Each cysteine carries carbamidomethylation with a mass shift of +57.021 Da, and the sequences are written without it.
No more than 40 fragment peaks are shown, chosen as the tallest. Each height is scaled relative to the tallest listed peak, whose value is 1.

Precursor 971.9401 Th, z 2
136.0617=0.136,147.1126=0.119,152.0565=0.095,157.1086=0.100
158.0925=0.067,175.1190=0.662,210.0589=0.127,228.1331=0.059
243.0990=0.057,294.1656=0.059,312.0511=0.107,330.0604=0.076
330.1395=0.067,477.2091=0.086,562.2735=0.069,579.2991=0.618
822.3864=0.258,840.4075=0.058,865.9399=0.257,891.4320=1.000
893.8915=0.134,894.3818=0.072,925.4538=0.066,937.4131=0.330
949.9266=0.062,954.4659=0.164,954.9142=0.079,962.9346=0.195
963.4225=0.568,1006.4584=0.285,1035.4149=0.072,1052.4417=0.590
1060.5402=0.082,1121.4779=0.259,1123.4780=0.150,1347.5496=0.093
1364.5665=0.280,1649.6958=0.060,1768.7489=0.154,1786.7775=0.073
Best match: RHGLDQDDDAPTGAFGDR
Reliability: fairly confident
Bonds covered: 8 of 17 | Residues the ladder does not order: G3-D5, Q6-D7, P11-D17
Explained peaks: y1-H2O 157.11, y1-NH3 158.09, y1 175.12, b2 294.17, y3-NH3 330.14, y4-NH3 477.21, b5-NH3 562.27, b5 579.30, b7 822.39, y9 891.43, y17++ 893.89, b8 937.41, p-H2O++ 962.93, p-NH3++ 963.42, y10 1006.46, b9-NH3 1035.41, b9 1052.44, y11 1121.48, b10 1123.48, y13-NH3 1347.55, y13 1364.57, y16 1649.70, b17 1768.75, y17 1786.78

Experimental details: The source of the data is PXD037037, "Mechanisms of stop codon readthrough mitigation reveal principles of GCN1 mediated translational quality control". The study covers Caenorhabditis elegans and Homo sapiens. Protein cleavage by trypsin. The fragmentation method was HCD, and the measurements were made on Q Exactive HF.